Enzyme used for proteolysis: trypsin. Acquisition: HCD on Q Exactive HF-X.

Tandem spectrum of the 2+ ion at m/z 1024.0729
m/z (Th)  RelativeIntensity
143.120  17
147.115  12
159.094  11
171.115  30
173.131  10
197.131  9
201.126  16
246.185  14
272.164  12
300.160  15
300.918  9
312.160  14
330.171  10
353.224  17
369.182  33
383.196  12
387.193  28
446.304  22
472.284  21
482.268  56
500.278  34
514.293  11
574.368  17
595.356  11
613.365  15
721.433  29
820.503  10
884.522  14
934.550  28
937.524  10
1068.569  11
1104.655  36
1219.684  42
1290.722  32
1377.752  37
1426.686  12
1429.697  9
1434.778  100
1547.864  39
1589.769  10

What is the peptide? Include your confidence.
* AVESLLGSADGLNVFQSIVK	99%

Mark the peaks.
y1 = 147.115; y2 = 246.185; y4 = 446.304; y5 = 574.368; y6 = 721.433; y7 = 820.503; y8 = 934.550; y10 = 1104.655; y11 = 1219.684; y12 = 1290.722; y13 = 1377.752; y14 = 1434.778; y15 = 1547.864; b2 = 171.115; b3 = 300.160; b4 = 387.193; b5 = 500.278; b6 = 613.365; b4-H2O = 369.182; b5-H2O = 482.268; b6-H2O = 595.356; a2 = 143.120; a3 = 272.164; a5 = 472.284; internal SL-CO = 173.131; internal SL = 201.126; internal ESL-H2O = 312.160; internal ESL = 330.171

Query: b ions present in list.
b2, b3, b4, b5 and b6.

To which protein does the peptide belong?
Phosphoribosylformylglycinamidine synthase subunit PurQ (purQ, A0A1D2K011, Brochothrix thermosphacta), residues 199 to 218.

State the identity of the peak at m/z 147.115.
For m/z 147.115, the assignment is y1: the last residue (K), charge 1+.